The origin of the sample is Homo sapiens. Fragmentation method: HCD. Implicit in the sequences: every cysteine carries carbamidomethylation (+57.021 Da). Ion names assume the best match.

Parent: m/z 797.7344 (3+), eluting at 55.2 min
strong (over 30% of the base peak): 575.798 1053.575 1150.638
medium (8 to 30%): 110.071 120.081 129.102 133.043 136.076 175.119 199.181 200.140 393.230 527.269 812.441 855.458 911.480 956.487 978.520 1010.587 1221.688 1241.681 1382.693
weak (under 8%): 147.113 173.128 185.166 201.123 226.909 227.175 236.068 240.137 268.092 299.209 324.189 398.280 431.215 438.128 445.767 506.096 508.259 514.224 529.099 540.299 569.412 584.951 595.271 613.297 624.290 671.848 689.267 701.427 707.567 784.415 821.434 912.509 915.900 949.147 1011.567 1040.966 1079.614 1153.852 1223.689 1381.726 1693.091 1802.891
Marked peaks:
120.081 immonium F
133.043 immonium C(cam)
136.076 immonium Y
175.119 y1
200.140 b2
299.209 b3
393.230 y3
508.259 y4
527.269 y9^2
575.798 y10^2
911.480 b9
956.487 y8
Possible sequences:
* AKVPADTEVVCAPPTAYIDFAR	0.90
Mods: only the fixed ones
Monoisotopic mass: 2390.1940 Da
Precursor mass error: -5.3 ppm
Matched intensity: 35%
Protein match: Triosephosphate isomerase (TPI1, P60174)
Position in protein: 32-53
Residues whose order the peaks leave open: A1-K2, P4-V9, V10-A12, T15-I18, F20-A21